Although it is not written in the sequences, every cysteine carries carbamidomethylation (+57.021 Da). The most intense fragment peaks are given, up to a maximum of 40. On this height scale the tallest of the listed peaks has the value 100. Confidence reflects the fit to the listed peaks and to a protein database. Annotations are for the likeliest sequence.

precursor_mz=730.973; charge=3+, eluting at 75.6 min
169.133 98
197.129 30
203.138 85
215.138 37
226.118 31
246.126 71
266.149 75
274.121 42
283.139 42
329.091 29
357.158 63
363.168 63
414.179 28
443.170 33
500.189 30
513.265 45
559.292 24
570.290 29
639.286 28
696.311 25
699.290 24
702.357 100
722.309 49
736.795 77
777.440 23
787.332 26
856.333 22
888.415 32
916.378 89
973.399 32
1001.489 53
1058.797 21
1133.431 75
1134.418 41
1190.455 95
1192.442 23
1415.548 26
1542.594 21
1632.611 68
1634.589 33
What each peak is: 203.138 y2 | 363.168 y3 | 559.292 y5 | 226.118 b3 | 513.265 b6 | 570.290 b7 | 787.332 b9 | 916.378 b10 | 973.399 b11 | 1133.431 b12 | 1190.455 b13 | 1632.611 b17 | 283.139 internal GPQ | 357.158 internal CPV | 414.179 internal GCPV | 443.170 internal CGPQ | 639.286 internal PQGCPV
Best hit: APGSSLGCGEGCGPQGCPVCLA - 99%
Molecular formula: C86H139N27O32S4 | Monoisotopic mass: 2189.8962 Da | Cleavages seen: 11 of 21 | Measured neutral mass: 2189.897 Da | Specificity: one end was not made by the enzyme

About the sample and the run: Experimental condition: strain: C57BL/6J; material: feces; treatment: 20% casein protein diet. Protease for the digest: trypsin. Tandem mass spectra were obtained on Q Exactive HF by means of HCD fragmentation.